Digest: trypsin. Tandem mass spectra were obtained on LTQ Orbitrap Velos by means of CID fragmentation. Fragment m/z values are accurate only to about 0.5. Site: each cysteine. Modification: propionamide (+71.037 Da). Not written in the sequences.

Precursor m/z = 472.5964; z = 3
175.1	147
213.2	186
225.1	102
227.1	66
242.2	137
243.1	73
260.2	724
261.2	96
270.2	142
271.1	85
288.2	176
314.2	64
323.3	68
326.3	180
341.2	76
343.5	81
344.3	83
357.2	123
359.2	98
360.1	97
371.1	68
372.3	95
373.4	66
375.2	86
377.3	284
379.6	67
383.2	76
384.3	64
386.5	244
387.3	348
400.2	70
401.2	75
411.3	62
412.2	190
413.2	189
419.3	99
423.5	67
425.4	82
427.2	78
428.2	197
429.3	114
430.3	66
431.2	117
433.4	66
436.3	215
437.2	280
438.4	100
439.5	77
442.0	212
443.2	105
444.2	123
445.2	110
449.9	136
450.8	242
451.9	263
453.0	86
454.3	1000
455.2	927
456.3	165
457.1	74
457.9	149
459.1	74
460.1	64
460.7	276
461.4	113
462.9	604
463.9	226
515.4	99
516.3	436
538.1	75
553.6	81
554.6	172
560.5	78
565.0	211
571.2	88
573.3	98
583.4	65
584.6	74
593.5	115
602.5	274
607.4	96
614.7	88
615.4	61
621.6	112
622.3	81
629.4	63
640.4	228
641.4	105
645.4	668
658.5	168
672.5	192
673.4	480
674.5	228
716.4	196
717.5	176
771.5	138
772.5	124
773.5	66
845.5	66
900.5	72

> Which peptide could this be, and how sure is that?
VLEGATSLEEVLR
Reliability: secure, 99%

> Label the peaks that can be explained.
645.4  y5
516.3  y4
387.3  y3
602.5  y11²⁺
386.5  b8²⁺
450.8  b9²⁺
565.0  b11²⁺
213.2  b2
288.2  y2
658.5  b7
175.1  y1
270.2  y2-H2O
771.5  b8
621.6  b12²⁺
515.4  b10²⁺
571.2  b6
538.1  y10²⁺
900.5  b9
323.3  y5²⁺
379.6  y6²⁺
423.5  y7²⁺
845.5  y7
314.2  a3

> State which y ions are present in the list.
y1, y2, y3, y4, y5, y6, y7, y10 and y11.

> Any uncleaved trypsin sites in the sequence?
No, none.

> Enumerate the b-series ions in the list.
b2, b6, b7, b8, b9, b10, b11 and b12.

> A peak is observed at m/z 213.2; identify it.
It is b2 at m/z 213.2: the first 2 residues (VL), charge 1+.